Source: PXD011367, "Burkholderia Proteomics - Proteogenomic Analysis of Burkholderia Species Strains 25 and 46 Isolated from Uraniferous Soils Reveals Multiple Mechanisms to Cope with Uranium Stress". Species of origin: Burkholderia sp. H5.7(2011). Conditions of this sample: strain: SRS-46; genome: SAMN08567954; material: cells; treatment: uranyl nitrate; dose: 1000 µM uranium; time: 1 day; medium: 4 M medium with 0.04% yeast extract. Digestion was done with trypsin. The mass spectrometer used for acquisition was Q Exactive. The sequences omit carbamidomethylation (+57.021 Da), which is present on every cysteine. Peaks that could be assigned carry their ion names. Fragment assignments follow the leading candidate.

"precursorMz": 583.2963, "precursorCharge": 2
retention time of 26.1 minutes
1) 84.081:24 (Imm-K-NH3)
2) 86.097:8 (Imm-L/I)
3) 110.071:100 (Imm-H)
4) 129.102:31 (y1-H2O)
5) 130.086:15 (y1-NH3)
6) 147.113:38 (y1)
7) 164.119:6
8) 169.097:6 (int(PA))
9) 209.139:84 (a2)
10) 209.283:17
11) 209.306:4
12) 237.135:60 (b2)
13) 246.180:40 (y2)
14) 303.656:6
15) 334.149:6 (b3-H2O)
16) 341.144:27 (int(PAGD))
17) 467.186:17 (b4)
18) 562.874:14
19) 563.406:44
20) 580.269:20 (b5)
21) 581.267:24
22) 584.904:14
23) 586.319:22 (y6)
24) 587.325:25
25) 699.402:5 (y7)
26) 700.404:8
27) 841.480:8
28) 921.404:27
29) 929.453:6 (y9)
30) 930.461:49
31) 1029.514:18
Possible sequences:
1. HVDDLPAGDVK, probability 99%
Mods: none; Formula: C50H80N14O18; Share of listed intensity explained: 66%; Neutral mass: 1164.578 Da; Order not fixed by the main ion series: H1-V2, P6-D9